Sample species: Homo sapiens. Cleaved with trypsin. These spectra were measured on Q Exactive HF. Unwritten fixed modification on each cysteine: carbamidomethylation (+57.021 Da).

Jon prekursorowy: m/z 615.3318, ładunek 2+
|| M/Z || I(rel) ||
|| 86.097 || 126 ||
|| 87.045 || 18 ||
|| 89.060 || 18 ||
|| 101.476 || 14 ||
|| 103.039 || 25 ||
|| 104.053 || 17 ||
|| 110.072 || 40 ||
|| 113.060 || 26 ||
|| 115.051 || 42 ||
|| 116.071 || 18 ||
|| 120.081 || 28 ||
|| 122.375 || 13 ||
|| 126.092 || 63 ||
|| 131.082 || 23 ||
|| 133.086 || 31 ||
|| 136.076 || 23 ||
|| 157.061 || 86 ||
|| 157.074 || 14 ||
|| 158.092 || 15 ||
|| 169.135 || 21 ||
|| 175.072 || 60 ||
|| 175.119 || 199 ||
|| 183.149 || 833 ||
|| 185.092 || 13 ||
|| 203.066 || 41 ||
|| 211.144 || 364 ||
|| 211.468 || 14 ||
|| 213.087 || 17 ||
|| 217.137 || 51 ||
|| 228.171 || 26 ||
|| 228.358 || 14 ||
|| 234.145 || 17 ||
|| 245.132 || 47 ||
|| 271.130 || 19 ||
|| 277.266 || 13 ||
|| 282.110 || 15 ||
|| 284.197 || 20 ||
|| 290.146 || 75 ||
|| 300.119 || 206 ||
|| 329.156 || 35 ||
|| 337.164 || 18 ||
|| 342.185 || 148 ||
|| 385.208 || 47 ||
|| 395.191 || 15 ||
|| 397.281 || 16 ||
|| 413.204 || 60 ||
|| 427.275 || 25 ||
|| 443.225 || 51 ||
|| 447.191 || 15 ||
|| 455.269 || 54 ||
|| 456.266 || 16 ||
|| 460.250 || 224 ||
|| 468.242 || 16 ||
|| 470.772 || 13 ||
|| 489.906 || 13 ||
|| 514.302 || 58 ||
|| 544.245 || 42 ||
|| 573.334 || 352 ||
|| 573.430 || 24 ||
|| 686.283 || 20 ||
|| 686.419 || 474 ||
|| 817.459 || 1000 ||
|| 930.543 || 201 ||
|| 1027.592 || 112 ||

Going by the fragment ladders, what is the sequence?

Charge 2+ and m/z 615.3318 put the neutral mass of the precursor at 1228.649 Da.

Reading from the C-terminal end, the y series starts at water plus a proton (19.018):
y1 175.119: +156.101 = R
y2 290.146: +115.027 = D
y? 460.250: +170.104 = possibly A + V, or G + L/I (order not shown)
y? 573.334: +113.084 = L/I
y? 686.419: +113.085 = L/I
y? 817.459: +131.040 = M
y? 930.543: +113.084 = L/I
y? 1027.592: +97.049 = P
End of the y ladder to MH+: 202.06 = possibly A + M, or D + S (order not shown)

b ladder from the N-terminus, baseline proton = 1.007:
b2 203.066: +202.059 = possibly A + M, or D + S (order not shown)
b3 300.119: +97.053 = P
b4 413.204: +113.085 = L/I
b5 544.245: +131.041 = M

What the steps support is {202.059}PLMLL{170.104}DR; they leave the rest open. L stands for leucine or isoleucine, which have the same mass.

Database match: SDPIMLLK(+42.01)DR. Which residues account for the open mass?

Gap 202.059 -> SD (202.059)
Gap 170.104 -> K(+42.01) (170.106)
Calculated mass 1228.649 Da; observed 1228.649 Da.

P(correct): 99%
Fragment assignments: 175.12 y1 +R, 290.15 y2 +D, 460.25 y3 +K(+42.01), 573.33 y4 +L, 686.42 y5 +L, 817.46 y6 +M, 930.54 y7 +I, 1027.59 y8 +P, 514.30 y8^2, 203.07 b2 +SD, 300.12 b3 +P, 413.20 b4 +I, 544.25 b5 +M, 158.09 y1-17, 443.23 y3-17, 282.11 b3-18, 395.19 b4-18, 175.07 a2, 385.21 a4, 183.15 internal PI-28, 185.09 internal DP-28, 211.14 internal PI, 213.09 internal DP, 217.14 internal IM-28, 245.13 internal IM, 284.20 internal LK(+42.01), 342.19 internal PIM, 397.28 internal LLK(+42.01), 455.27 internal PIML, 86.10 Imm-L/I, 104.05 Imm-M, 126.09 Imm-K(ac)-17